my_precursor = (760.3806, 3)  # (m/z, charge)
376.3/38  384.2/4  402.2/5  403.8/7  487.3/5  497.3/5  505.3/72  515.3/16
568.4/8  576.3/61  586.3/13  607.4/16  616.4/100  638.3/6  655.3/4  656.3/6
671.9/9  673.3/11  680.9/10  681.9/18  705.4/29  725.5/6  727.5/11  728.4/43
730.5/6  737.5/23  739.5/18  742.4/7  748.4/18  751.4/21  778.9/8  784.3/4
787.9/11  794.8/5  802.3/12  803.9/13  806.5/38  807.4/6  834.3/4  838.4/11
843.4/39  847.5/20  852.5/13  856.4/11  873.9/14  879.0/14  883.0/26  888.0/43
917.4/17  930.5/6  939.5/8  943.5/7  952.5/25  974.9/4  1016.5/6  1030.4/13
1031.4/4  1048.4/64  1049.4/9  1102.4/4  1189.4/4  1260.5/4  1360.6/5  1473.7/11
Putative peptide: TQTAIASEDMPNTLTEAEK[TMT6plex], almost certain
Calculated monoisotopic mass: 2278.1201 Da | Intensity explained: 89% | Bonds covered: 14 of 18 | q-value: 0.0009 | Protein: Spectrin beta chain, non-erythrocytic 1 (SPTBN1, Q01082) | Location: 1081-1099 | Precursor neutral mass: 2278.120 Da | Order not shown by the fragments: T1-T3, P11-T13
Ions assigned:
y1: 376.3
b4-H2O: 384.2
b4: 402.2
y5++: 403.8
b5-H2O: 497.3
y2: 505.3
b5: 515.3
b6-H2O: 568.4
y3: 576.3
b6: 586.3
y9-H2O++: 607.4
y9++: 616.4
b7-H2O: 655.3
b7-NH3: 656.3
b13-H2O++: 671.9
b13++: 680.9
y10++: 681.9
y4: 705.4
b14-H2O++: 728.4
y11-H2O++: 730.5
b14++: 737.5
y11++: 739.5
b15-H2O++: 778.9
b8-H2O: 784.3
b15++: 787.9
b8: 802.3
y12++: 803.9
y5: 806.5
y5 iso1: 807.4
y13-H2O++: 838.4
b16-H2O++: 843.4
y13++: 847.5
b16++: 852.5
y14-H2O++: 873.9
b17-H2O++: 879.0
y14++: 883.0
b17++: 888.0
b9: 917.4
y15-H2O++: 930.5
y15++: 939.5
b18-H2O++: 943.5
b18++: 952.5
y16++: 974.9
b10-H2O: 1030.4
b10-H2O iso1: 1031.4
b10: 1048.4
b10 iso1: 1049.4
b13: 1360.6
b14: 1473.7

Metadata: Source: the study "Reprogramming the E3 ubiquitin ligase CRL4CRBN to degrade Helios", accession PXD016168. Derived from Homo sapiens. The digest was prepared with trypsin. Fragmentation by CID; spectra measured on Orbitrap Fusion Lumos. Fragment tolerance: 0.5 m/z.